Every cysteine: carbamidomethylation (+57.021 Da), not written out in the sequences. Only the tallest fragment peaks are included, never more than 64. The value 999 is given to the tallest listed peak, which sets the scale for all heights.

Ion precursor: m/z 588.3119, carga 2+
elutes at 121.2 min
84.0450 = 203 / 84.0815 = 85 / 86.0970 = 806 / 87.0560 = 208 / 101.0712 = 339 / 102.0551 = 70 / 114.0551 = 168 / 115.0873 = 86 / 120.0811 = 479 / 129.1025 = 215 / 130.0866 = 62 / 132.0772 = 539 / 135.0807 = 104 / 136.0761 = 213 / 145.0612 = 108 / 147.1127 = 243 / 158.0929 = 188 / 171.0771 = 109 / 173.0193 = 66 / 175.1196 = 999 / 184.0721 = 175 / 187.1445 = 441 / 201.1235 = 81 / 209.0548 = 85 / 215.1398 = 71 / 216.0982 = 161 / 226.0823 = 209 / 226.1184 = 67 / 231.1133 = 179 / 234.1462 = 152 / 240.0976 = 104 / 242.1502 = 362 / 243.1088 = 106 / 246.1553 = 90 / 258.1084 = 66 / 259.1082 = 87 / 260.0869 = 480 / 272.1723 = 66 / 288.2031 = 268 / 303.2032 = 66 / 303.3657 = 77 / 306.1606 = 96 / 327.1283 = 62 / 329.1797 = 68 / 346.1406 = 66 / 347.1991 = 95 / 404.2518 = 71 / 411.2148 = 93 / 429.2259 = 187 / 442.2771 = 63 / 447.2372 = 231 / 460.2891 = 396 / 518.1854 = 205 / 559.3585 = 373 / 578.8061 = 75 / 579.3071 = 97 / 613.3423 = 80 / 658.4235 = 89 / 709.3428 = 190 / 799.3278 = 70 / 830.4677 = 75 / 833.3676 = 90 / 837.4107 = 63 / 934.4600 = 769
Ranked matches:
  [-17.0265]-QFSGDVVLTAR	near certain, 99%
Formula: C52H82N14O17 | Calculated monoisotopic mass: 1174.5982 Da | Precursor mass error: +9.4 ppm
Peak annotations:
84.05 → a1
86.10 → immonium L/I
101.07 → immonium Q
120.08 → immonium F
158.09 → y1-17
175.12 → y1
231.11 → a2
246.16 → y2
259.11 → b2
260.09 → internal SGD
346.14 → b3
347.20 → y3
442.28 → y4-18
460.29 → y4
518.19 → b5
559.36 → y5
579.31 → precursor-18^2+
658.42 → y6
830.47 → y8

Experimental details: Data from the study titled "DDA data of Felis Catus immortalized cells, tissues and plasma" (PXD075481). Source species: Felis catus. Sample details: material: brain tissue; health: healthy. The protease here was trypsin. Instrument: Q Exactive HF, HCD.